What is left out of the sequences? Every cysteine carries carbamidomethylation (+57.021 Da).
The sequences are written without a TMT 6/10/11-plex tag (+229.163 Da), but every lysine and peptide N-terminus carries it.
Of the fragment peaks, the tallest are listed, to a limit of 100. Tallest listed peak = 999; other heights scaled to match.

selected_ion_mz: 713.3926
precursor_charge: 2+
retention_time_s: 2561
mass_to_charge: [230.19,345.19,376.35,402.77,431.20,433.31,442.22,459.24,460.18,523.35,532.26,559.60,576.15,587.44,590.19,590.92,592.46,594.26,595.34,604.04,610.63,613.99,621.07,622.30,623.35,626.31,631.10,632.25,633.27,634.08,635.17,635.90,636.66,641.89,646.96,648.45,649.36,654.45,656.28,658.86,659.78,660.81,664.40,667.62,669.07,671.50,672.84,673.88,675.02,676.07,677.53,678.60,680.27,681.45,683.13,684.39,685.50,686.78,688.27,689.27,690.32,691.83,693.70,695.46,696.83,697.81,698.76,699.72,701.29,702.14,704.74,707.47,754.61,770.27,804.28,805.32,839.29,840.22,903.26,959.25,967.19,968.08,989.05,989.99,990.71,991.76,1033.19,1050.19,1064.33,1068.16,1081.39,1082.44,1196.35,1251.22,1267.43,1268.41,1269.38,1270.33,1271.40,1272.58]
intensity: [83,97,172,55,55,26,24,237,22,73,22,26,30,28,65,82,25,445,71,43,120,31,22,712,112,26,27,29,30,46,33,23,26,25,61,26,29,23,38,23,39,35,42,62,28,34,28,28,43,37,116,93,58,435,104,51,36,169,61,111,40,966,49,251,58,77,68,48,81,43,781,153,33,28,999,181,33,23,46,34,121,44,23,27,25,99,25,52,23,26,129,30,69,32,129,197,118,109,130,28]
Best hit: DNYPPSFK
Match probability: 99%
Formula: C61[13C]8H102N12[15N]2O18 | Monoisotopic mass: 1424.7706 Da | Precursor error: +0.1 ppm | Share of listed intensity explained: 45% | Backbone bonds with an ion: 7 of 7 | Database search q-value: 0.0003 | Protein match: Plasma alpha-L-fucosidase (FUCA2, Q9BTY2)
Peak labels:
y(1): 376.35
y(2): 523.35
y(3): 610.63
y(4): 707.47
y(5): 804.28
y(7): 1081.39
b(1): 345.19
b(2): 459.24
b(3): 622.30
y(3)-18: 592.46
y(4)-18: 689.27
b(2)-17: 442.22
b(4)-18: 701.29
a(2): 431.20
a(3): 594.26
p-18^2: 704.74
b(2) isotope: 460.18
b(3) isotope: 623.35
b(4)-18 isotope: 702.14
y(5) isotope: 805.32
y(7) isotope: 1082.44

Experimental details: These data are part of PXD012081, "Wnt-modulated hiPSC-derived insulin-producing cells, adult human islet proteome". Sample species: Homo sapiens. Sample conditions: run type: fraction series; material: hiPSC-derived pancreatic endocrine cells and adult pancreatic islets (mixed in TMT pool); extract: basic pH reversed-phase peptide fraction. Enzyme used for proteolysis: trypsin. Fragmentation: CID; instrument: Orbitrap Fusion. Fragment m/z values are accurate only to about 0.5.